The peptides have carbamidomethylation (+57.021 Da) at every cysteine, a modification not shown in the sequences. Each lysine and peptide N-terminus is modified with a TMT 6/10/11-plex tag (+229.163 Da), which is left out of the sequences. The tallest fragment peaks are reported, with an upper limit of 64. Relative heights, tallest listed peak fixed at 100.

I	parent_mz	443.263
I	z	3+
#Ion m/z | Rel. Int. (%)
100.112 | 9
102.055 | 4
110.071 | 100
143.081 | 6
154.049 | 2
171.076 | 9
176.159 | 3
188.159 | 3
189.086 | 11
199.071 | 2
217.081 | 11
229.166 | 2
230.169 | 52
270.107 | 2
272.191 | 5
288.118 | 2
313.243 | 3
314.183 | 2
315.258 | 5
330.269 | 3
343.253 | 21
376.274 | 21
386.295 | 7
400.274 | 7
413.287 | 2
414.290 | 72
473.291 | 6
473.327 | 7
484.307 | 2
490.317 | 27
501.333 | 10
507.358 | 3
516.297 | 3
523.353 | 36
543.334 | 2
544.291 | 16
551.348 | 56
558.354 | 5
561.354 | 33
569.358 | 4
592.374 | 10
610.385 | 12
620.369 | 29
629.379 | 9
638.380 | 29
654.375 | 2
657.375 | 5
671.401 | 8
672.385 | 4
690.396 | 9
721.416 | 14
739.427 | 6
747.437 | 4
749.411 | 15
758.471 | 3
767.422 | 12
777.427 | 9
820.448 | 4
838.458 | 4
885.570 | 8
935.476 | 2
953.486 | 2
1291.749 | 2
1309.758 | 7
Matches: {"LAHSEANK": "99%"}
Molecular formula: C52[13C]8H100N14[15N]2O17 | Monoisotopic mass: 1326.7661 Da | Matched intensity: 77% | Cleavages seen: 7 of 7 | Protein match: Pleckstrin homology domain-containing family F member 2 (NEMVEDRAFT_v1g229912, A7SCW3) | Protein positions: 5-12 | Taxon: Nematostella vectensis | Neutral mass: 1326.767 Da | Residues the ladder does not order: none
Peak labels: imm(E) = 102.055; imm(H) = 110.071; int(SE-28) = 189.086; int(SE-18) = 199.071; int(SE) = 217.081; intact tag = 230.169; int(SEA-18) = 270.107; int(SEA) = 288.118; a1 = 315.258; b1 = 343.253; y1 = 376.274; a2 = 386.295; b2 = 414.290; y2-17 = 473.291; y2 = 490.317; a3 = 523.353; b3 = 551.348; y3 = 561.354; a4 = 610.385; b4-18 = 620.369; b4 = 638.380; y4-18 = 672.385; y4 = 690.396; a5 = 739.427; b5-18 = 749.411; b5 = 767.422; y5 = 777.427; b6-18 = 820.448; b6 = 838.458; b7-17 = 935.476

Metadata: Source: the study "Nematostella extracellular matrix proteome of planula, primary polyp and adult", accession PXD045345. Source organism: Nematostella vectensis. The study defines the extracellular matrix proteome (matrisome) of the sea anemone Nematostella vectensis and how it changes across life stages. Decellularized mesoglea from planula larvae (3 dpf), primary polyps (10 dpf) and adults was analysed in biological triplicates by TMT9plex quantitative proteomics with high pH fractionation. Recorded for this sample: material: decellularized mesoglea (extracellular matrix). Protease for the digest: trypsin. Measurements were performed with Q Exactive as the instrument.